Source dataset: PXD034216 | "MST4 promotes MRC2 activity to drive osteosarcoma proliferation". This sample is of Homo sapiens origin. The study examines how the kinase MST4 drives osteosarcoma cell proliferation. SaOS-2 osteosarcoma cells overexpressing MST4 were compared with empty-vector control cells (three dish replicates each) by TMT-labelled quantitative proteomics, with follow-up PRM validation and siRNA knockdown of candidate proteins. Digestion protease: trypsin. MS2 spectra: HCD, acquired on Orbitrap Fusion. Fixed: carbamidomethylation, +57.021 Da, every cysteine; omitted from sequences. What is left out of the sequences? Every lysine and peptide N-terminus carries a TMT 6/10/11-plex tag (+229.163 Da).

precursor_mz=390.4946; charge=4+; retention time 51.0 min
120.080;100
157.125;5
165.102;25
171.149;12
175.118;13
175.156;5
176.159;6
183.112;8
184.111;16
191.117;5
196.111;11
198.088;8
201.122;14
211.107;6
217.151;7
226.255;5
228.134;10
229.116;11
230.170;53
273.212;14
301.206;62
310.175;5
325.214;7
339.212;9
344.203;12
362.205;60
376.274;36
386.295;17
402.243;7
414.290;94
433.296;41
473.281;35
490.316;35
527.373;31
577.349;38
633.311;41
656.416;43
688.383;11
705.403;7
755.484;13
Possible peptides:
1. ALLEVVQSGGK (confidence 99%)
Modifications: only the fixed ones
Formula: C64[13C]8H125N15[15N]2O20
Monoisotopic mass: 1557.9496 Da
Bond coverage: 10 of 10
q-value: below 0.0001
Assigned peaks:
414.290,b2
301.206,b1
230.170,cleaved tag
656.416,b4
433.296,y2
577.349,y4
376.274,y1
490.316,y3
527.373,b3
386.295,a2
273.212,a1
201.122,internal-EV-CO
755.484,b5
344.203,y5-H2O++
229.116,internal-EV
688.383,y5-NH3
228.134,internal-VQ
217.151,y2++
705.403,y5
211.107,internal-EV-H2O